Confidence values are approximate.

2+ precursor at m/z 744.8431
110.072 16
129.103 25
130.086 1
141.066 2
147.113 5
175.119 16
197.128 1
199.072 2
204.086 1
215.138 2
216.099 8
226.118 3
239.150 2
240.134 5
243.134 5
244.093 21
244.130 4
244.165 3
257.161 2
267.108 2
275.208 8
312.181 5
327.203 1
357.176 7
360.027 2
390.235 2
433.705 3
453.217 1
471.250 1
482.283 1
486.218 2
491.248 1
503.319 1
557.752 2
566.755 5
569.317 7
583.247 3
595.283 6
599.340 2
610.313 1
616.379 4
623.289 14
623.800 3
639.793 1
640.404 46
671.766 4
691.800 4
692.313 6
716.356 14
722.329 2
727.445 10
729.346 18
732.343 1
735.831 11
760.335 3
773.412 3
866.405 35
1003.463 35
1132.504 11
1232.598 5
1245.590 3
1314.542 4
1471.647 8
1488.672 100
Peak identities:
y1 +R 175.119
y2 +H 312.181
y4 +GL 482.283
y5 +S 569.317
y6 +C(cam) 729.346
y7 +H 866.405
y7(2+) 433.705
y8 +H 1003.463
y9 +E 1132.504
y9(2+) 566.755
y10 +I 1245.590
b2 +(cam)-GE 244.093
b3 +I 357.176
b4 +E 486.218
b6 +HH 760.335
y9-H2O(2+) 557.752
a2 216.099
a6 732.343
prec-H2O(2+) 735.831
prec 1488.672
int(EI-CO) 215.138
int(EI) 243.134
int(EH) 267.108
immonium H 110.072
Sequence: (cam)-GEIEHHC(cam)SGLHR
Reliability: 0.70
Neutral mass: 1487.672 Da

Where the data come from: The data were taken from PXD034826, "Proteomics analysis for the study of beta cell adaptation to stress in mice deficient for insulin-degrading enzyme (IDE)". The sample under study is from Mus musculus. The sample: strain: NOD; material: pancreatic islets. Protein digestion was performed with trypsin. Instrument used: timsTOF. Fragments with a clear isotope pattern were recalculated as singly charged ions.